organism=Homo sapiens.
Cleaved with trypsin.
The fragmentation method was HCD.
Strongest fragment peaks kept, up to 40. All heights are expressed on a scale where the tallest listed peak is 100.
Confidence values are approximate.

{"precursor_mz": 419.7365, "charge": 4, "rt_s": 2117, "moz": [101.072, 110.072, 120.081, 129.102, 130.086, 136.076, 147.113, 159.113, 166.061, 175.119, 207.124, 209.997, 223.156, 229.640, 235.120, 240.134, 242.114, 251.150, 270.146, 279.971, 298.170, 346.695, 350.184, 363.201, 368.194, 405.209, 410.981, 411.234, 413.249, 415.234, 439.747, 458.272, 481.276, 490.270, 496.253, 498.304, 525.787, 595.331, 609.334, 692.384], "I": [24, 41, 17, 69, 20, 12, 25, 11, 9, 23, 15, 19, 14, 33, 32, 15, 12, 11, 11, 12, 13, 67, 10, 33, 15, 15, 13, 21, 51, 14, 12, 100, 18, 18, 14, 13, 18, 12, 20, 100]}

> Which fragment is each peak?
y_1 (175.119), y_4 (458.272), y_4(2+) (229.640), y_5 (595.331), y_5(2+) (298.170), y_6 (692.384), y_6(2+) (346.695), y_8(2+) (439.747), y_9(2+) (490.270), y_10(2+) (525.787), b_4 (498.304), b_2-NH3 (240.134), b_3-NH3 (368.194), b_4-NH3 (481.276), b_5-NH3 (609.334), a_1 (101.072), precursor-H2O(4+) (415.234), PH-CO internal (207.124), PH internal (235.120), immonium H (110.072)

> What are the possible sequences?
QKQLQATSVPHPVSR - 99%

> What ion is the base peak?
The peak at m/z 458.272 is assigned to y_4, which represents the last 4 residues (PVSR), charge 1+.